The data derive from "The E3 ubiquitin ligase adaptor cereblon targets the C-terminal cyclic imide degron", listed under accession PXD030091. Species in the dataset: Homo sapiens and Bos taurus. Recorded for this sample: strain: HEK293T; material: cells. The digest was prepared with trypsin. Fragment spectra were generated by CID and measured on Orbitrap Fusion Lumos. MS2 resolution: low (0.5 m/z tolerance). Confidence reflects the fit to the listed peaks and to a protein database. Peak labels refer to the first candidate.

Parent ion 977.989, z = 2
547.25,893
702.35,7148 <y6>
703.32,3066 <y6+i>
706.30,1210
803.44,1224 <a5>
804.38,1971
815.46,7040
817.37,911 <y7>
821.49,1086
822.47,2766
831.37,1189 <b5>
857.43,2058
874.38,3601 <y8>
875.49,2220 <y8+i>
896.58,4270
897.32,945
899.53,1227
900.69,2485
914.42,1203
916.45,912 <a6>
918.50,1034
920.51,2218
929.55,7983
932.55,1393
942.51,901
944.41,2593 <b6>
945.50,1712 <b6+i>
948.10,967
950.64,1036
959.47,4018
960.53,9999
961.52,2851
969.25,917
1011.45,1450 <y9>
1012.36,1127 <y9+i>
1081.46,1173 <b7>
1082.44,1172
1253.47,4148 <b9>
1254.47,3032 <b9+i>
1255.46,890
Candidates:
#1 (+229.16)-QNAQC(+57.02)LHGDIAQSQR - 90%
Modified residues: a TMT 6/10/11-plex tag on the N-terminus and carbamidomethylation on C5
Formula: C76[13C]4H132N27[15N]O27S
Monoisotopic mass: 1953.9642 Da
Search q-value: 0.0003
Residues whose order the peaks leave open: Q1-C5, I10-R15